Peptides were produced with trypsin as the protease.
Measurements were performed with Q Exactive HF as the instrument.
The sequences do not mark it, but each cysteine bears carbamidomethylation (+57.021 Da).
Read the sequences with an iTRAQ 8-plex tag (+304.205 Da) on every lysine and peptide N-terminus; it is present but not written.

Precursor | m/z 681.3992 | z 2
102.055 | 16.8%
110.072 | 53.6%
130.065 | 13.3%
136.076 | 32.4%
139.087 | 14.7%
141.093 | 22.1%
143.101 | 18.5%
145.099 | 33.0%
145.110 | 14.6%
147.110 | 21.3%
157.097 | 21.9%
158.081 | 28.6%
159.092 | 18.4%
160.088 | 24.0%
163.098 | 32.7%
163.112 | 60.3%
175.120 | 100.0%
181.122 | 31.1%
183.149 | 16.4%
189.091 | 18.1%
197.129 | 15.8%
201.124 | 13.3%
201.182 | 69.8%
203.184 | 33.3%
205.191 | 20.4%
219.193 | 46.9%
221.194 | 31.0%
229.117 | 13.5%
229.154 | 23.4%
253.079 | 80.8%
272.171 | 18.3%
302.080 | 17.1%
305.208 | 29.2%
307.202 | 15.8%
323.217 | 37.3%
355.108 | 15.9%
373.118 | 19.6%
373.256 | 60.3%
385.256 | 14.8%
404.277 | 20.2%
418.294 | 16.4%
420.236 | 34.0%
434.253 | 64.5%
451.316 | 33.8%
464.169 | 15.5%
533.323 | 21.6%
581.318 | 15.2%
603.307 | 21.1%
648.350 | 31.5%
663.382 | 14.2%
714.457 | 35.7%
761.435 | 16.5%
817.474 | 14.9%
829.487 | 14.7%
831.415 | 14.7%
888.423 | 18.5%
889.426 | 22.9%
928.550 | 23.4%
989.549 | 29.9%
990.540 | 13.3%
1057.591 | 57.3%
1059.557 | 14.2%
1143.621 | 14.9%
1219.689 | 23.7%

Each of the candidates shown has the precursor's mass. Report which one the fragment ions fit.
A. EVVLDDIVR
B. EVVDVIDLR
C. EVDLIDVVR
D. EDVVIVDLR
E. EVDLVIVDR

C, namely EVDLIDVVR.

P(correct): 99%
Peak annotations: immonium E 102.055 | y1+ 175.120 | y3+ 373.256 | b1+ 434.253 | b2+ 533.323 | b3+ 648.350 | y6+ 714.457 | b4+ 761.435 | y7+ 829.487 | y8+ 928.550 | b6+ 989.549